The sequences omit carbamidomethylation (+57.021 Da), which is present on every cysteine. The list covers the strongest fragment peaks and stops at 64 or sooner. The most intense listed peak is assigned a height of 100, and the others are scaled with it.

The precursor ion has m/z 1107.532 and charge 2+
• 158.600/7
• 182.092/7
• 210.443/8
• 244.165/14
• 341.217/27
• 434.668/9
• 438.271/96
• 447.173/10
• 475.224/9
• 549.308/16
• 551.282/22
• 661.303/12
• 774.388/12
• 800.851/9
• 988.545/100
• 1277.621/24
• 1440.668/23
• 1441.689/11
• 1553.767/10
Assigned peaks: 244.165 = y2, 341.217 = y3, 438.271 = y4, 988.545 = y9, 1277.621 = y11, 1553.767 = y13, 661.303 = b6, 774.388 = b7, 549.308 = y5-NH3, 447.173 = internal TETD, 551.282 = internal PPEVQ
Peptide: TLTETDLYCEPPEVQPPPK 90%
PTMs: only the fixed ones | Explained intensity: 81% | Backbone bonds with an ion: 7 of 18 | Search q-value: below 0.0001 | Protein match: Plexin-B2 (PLXNB2, O15031) | Position in protein: 1141-1159 | Neutral mass: 2213.049 Da | Residues the ladder does not order: T1-D6, C9-E10, P11-Q15, P18-K19

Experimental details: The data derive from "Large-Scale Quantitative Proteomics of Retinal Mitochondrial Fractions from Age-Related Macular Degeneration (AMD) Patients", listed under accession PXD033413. The analysed material came from Homo sapiens. Sample conditions: material: retinal pigment epithelium, organelle-enriched fraction; clinical group: no AMD (Minnesota Grading System stage 1). The sample was digested using trypsin. Run on Orbitrap Fusion Lumos.